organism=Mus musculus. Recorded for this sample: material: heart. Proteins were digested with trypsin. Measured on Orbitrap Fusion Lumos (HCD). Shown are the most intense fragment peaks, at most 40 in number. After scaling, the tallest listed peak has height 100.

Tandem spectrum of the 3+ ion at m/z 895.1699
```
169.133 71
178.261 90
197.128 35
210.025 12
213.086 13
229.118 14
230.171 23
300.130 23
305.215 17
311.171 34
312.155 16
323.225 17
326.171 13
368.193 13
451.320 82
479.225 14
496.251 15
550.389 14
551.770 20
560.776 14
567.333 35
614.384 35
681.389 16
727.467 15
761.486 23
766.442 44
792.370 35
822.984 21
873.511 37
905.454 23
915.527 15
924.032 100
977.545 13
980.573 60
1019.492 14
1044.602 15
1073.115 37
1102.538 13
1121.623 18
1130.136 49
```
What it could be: {"IDPVNGQITTIAVLDRESPNVK[+304.2071]": "99%"}
Theoretical neutral mass: 2682.4877 Da
Error: +0.1 ppm
Matched intensity: 71%
Protein's organism: Mus musculus
Marked peaks: y1 +K[+304.2071] = 451.32; y2 +V = 550.39; y4 +PN = 761.49; y7^2 +RES = 567.33; y9^2 +LD = 681.39; y11^2 +AV = 766.44; y12^2 +I = 822.98; y13^2 +T = 873.51; y14^2 +T = 924.03; y15^2 +I = 980.57; y16^2 +Q = 1044.60; y17^2 +G = 1073.12; y18^2 +N = 1130.14; b2 +ID = 229.12; b3 +P = 326.17; y14-17^2 = 915.53; y18-17^2 = 1121.62; int(PV-28) = 169.13; int(PV) = 197.13; int(DP) = 213.09; int(NGQ) = 300.13; int(PVN) = 311.17; int(DPV) = 312.16; int(PVNG) = 368.19; int(PVNGQ) = 496.25; tag ion = 305.22